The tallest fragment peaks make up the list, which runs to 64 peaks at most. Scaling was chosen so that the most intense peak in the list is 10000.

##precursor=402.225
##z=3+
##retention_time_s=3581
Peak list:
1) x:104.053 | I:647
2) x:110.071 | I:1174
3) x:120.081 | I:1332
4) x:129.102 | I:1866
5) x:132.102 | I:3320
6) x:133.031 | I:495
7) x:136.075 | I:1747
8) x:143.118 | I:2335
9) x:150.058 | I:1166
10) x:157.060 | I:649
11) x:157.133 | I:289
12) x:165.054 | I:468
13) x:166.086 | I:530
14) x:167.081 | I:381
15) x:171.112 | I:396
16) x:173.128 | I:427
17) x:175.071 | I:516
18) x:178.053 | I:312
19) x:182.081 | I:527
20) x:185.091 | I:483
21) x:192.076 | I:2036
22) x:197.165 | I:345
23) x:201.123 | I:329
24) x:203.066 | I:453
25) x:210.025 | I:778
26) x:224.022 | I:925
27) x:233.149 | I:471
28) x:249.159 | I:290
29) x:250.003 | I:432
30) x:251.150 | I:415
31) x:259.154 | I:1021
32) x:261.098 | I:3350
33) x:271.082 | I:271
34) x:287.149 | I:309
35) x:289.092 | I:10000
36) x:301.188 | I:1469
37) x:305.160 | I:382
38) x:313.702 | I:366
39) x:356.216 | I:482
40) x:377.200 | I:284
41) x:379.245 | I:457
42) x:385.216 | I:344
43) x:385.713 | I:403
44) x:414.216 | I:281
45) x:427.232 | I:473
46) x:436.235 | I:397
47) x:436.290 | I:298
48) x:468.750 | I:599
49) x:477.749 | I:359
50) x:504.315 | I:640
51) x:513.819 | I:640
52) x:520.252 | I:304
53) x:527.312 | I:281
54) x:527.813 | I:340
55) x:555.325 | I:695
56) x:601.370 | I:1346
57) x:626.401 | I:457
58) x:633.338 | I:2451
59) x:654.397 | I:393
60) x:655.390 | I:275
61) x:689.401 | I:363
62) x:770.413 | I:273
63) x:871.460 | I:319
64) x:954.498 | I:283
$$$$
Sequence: KIHYLDTTTL - 99%
Molecular formula: C55H89N13O17; Calculated mass: 1203.6499 Da; Share of listed intensity explained: 18%; Bond coverage: 6 of 9; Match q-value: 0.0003; Observed mass: 1203.653 Da; Residues whose order the peaks leave open: K1-H3, Y4-L5
Marked peaks: 110.07 imm H, 132.10 y1, 136.08 imm Y, 233.15 y2, 377.20 b6-NH3(2+), 379.25 b3, 385.71 b6(2+), 427.23 b7-H2O(2+), 436.24 b7(2+), 477.75 b8-H2O(2+), 655.39 b5, 770.41 b6, 871.46 b7, 954.50 b8-H2O

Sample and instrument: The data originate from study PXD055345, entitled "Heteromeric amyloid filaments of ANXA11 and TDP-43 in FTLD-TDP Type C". Organism(s): Homo sapiens. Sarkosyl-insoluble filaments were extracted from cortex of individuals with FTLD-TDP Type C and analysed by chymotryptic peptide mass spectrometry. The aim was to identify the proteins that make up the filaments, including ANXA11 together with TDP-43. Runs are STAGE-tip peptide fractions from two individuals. Sample conditions: material: prefrontal cortex, sarkosyl-insoluble filament extract; clinical group: FTLD-TDP type C; extract: sarkosyl-insoluble, chymotrypsin digest; fraction: 3. For digestion, chymotrypsin was used. Run on Q Exactive Plus, fragmented with HCD.